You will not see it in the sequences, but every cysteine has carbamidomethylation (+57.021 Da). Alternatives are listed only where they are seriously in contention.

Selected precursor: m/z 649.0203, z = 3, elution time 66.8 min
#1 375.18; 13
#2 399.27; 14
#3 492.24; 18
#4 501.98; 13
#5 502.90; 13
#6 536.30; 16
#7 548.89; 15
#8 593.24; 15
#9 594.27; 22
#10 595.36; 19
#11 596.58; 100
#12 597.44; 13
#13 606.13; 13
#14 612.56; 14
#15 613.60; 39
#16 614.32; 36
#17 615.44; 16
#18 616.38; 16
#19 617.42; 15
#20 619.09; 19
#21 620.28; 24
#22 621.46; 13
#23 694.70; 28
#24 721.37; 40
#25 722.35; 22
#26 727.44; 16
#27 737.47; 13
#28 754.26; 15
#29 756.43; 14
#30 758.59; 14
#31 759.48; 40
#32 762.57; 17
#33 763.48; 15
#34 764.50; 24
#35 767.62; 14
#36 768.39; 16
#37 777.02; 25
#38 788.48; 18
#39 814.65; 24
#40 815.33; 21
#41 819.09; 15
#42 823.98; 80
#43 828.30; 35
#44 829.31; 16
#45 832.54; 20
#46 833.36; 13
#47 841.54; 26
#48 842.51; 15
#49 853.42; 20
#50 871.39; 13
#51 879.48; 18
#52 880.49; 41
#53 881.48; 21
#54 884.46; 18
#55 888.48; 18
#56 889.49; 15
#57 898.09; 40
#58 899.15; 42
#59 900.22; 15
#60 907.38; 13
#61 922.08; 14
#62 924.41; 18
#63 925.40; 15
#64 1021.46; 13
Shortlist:
1. K[Label:2H(4)]SQVFSTAADGQTQVEIK[Label:2H(4)], secure
Theoretical neutral mass: 1944.0404 Da; Matched intensity: 21%; Protein: Stress-70 protein, mitochondrial (HSPA9, P38646); Residues: 468-485
Peak assignments: 492.24 = y4 | 548.89 = b11 2+ | 594.27 = b5 | 620.28 = y5 | 721.37 = y6 | 722.35 = y6 iso1 | 727.44 = b14 2+ | 777.02 = b15 2+ | 841.54 = b16 2+ | 853.42 = b8 | 898.09 = b17 2+ | 924.41 = b9 | 1021.46 = y9

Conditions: Species sampled: Homo sapiens. Recorded for this sample: strain: RPE-1; material: cell lysate; extract: GFP nanotrap immunoprecipitation; silac channels: GFP (light), GFP-SNX3 (medium), GFP-SNX12 (heavy). Proteolysis: trypsin. MS/MS on LTQ Orbitrap Velos, fragmentation by CID. Fragment m/z values are accurate only to about 0.5.